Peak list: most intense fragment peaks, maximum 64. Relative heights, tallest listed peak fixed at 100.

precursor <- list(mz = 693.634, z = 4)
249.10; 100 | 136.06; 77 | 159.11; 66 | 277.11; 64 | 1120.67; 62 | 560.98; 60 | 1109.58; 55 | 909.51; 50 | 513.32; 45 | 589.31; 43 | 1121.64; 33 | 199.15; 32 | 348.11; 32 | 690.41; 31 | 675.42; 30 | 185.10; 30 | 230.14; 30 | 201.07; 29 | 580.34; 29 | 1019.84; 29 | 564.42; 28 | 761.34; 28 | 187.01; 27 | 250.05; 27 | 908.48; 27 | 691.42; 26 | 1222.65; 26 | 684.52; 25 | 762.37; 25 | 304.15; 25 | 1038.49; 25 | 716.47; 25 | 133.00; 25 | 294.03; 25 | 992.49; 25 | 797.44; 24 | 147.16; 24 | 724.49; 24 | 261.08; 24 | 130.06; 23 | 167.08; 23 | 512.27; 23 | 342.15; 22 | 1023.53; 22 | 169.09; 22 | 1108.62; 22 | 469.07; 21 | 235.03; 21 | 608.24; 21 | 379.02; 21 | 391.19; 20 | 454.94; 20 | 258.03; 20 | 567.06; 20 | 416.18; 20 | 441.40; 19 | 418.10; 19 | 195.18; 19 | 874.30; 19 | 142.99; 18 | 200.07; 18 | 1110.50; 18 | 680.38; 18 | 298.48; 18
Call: SVLSSFLPPVPSLPTEPPEHFPLRK
Reliability: fairly confident
Molecular formula: C131H203N31O35 | Intensity explained: 29% | Bonds covered: 9 of 24 | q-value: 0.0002 | Organism: Rattus norvegicus | Measured neutral mass: 2770.507 Da | Residues whose order the peaks leave open: S1-V2, L3-L7, P8-L13, P14-E16, P18-E19, H20-F21, L23-R24
Fragment assignments:
130.06 y1-NH3
147.16 y1
159.11 a2
169.09 b2-H2O
187.01 b2
416.18 y3
512.27 y8^2
513.32 y4
560.98 y9^2
716.47 b7-H2O
724.49 y12^2
797.44 y6
908.48 y7-H2O
1019.84 y18^2
1023.53 y8
1120.67 y9
1121.64 y9 iso1

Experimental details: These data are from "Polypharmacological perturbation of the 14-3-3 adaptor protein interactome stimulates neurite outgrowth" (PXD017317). Organism: Rattus norvegicus. Sample details: material: cortical neuron lysate; time: 7 days in vitro; extract: GST-14-3-3 epsilon pull-down. Enzyme used for proteolysis: trypsin. The experiment used Orbitrap Fusion as its mass spectrometer. Low-resolution MS/MS; allow 0.5 m/z on fragment masses.